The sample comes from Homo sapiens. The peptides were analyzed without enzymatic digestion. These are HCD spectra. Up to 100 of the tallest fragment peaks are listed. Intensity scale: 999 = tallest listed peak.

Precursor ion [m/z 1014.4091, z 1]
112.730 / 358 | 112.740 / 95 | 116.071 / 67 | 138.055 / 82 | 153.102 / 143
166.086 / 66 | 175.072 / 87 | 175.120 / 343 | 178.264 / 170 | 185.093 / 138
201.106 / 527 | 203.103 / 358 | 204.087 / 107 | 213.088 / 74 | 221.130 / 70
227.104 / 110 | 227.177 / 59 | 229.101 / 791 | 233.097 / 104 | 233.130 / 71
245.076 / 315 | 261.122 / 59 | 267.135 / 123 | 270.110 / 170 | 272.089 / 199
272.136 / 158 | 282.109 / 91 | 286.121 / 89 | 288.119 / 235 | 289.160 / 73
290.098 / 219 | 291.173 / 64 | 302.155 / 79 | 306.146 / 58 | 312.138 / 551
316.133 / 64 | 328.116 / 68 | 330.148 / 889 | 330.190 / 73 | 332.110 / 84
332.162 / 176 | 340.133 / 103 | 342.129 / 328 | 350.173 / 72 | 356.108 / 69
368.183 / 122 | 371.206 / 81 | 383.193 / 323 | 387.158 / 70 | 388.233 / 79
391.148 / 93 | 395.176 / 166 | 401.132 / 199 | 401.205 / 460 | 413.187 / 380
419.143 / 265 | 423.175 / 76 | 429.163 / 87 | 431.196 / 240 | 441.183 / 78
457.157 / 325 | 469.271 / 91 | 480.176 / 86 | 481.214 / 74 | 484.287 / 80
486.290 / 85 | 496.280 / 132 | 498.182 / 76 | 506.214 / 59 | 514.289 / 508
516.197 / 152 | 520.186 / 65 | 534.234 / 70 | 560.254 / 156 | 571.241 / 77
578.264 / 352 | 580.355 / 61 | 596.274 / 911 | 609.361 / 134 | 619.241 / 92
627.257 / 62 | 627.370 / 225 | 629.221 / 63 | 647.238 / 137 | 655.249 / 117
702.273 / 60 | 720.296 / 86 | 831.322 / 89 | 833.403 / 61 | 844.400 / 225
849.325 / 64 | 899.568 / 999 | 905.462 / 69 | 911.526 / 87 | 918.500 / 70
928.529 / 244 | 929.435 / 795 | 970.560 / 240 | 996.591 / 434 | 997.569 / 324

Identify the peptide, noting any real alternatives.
{"SSDEPMTTF": "99%"}

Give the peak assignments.
166.086 y1
267.135 y2
368.183 y3
596.274 y5
175.072 b2
290.098 b3
419.143 b4
516.197 b5
647.238 b6
849.325 b8
350.173 y3-H2O
481.214 y4-H2O
578.264 y5-H2O
401.132 b4-H2O
498.182 b5-H2O
629.221 b6-H2O
831.322 b8-H2O
391.148 a4
619.241 a6

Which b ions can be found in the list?
b2, b3, b4, b5, b6 and b8.